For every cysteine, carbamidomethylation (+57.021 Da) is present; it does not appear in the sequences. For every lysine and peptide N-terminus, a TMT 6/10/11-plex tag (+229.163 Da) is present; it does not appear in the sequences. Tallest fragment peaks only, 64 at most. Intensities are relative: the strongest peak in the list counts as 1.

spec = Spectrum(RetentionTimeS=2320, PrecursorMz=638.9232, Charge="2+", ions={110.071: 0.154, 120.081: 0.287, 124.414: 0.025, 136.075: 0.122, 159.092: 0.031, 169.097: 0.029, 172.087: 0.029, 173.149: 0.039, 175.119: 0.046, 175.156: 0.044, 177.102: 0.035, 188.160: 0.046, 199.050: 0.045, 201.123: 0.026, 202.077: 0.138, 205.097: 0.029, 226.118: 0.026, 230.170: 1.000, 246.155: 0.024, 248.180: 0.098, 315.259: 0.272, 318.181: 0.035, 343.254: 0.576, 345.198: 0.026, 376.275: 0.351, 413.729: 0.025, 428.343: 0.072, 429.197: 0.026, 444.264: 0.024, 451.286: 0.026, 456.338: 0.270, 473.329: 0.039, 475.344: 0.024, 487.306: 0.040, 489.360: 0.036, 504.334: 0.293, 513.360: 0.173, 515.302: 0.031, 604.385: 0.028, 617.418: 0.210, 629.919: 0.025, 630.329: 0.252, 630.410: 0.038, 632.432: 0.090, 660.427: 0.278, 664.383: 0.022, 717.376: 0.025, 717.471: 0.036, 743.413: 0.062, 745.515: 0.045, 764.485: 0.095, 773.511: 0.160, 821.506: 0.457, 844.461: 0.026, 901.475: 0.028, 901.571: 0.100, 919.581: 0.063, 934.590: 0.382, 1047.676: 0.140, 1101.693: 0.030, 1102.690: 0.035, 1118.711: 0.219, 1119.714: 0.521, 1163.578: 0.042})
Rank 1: LIGFIQK
Estimated probability: 99%
Mods: only the fixed ones
Formula: C56[13C]8H107N11[15N]2O13
Theoretical neutral mass: 1275.8320 Da
Error: -0.2 ppm
Matched intensity: 66%
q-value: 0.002
Interpreted peaks: 230.170 -> tag ion; 343.254 -> b1; 821.506 -> y5; 934.590 -> y6; 376.275 -> y1; 504.334 -> y2; 120.081 -> immonium F; 660.427 -> b4; 315.259 -> a1; 456.338 -> b2; 617.418 -> y3; 513.360 -> b3; 773.511 -> b5; 901.571 -> b6; 764.485 -> y4; 632.432 -> a4; 428.343 -> a2; 745.515 -> a5; 487.306 -> y2-NH3; 630.410 -> prec-NH3++; 318.181 -> internal-IGF; 177.102 -> internal-GF-CO; 205.097 -> internal-GF; 629.919 -> prec-H2O++

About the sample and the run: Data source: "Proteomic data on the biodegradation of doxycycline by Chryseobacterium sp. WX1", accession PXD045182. The material is from Chryseobacterium sp. P567. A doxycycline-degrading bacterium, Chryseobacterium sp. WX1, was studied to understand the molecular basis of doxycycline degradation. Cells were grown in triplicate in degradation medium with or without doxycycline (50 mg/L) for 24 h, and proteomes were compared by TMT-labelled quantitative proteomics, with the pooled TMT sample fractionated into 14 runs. Sample details: strain: WX1; material: cells; time: 24 h; medium: doxycycline degradation medium. Digest: trypsin. Spectra from Orbitrap Exploris 480, fragmentation method HCD.